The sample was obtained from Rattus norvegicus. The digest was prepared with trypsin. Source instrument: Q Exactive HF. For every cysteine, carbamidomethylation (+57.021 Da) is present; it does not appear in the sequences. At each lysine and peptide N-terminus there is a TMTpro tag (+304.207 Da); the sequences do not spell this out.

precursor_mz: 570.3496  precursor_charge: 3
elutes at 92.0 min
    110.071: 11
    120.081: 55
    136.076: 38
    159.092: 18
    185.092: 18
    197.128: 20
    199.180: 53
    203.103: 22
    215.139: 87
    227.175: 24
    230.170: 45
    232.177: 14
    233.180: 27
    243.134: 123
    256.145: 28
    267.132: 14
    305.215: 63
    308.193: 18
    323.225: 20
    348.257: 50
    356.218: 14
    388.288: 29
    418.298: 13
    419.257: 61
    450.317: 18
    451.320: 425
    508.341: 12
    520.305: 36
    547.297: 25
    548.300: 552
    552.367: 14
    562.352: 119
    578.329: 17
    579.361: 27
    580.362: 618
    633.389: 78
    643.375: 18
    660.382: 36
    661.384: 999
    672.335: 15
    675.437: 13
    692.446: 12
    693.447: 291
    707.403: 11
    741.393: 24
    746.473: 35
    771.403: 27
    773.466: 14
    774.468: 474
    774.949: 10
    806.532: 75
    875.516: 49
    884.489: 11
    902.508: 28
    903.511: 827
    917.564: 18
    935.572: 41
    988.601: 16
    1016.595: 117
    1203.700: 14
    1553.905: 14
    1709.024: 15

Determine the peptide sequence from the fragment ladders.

The precursor is at m/z 570.3496, its charge is 3+, and its neutral mass is 1708.027 Da.

y-ion series, C-terminus onward, starting at 19.018 (water plus a proton):
y1 451.320: +432.302 = K(+304.21)
y2 580.362: +129.042 = E
y3 693.447: +113.085 = L/I
y4 806.532: +113.085 = L/I
y5 935.572: +129.040 = E
Taking the last y ion from MH+ leaves 773.46 = an open gap

b ladder, read from the N-terminal end, beginning with a proton (1.007):
b1 419.257: +418.250 = N with the terminal +304.21
b2 548.300: +129.043 = E
b3 661.384: +113.084 = L/I
b4 774.468: +113.084 = L/I
b5 903.511: +129.043 = E
b6 1016.595: +113.084 = L/I
MH+ - H2O - last b ion: 674.43 = an open gap

The peptide NELIELLEK is the match, with a theoretical mass of 1708.027 Da. The mass differences alone cannot distinguish L from I.

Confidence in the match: confident, 99%
Peaks accounted for: 661.384 [b3] | 903.511 [b5] | 580.362 [y2] | 548.300 [b2] | 774.468 [b4] | 451.320 [y1] | 693.447 [y3] | 243.134 [int(EL)] | 562.352 [y2-H2O] | 1016.595 [b6] | 215.139 [int(EL-CO)] | 633.389 [a3] | 806.532 [y4] | 305.215 [intact tag] | 419.257 [b1] | 199.180 [int(LI-CO)] | 875.516 [a5] | 935.572 [y5] | 520.305 [a2] | 746.473 [a4] | 227.175 [int(LI)] | 917.564 [y5-H2O] | 643.375 [b3-H2O] | 988.601 [a6] | 1709.024 [precursor] | 356.218 [int(ELI)] | 675.437 [y3-H2O]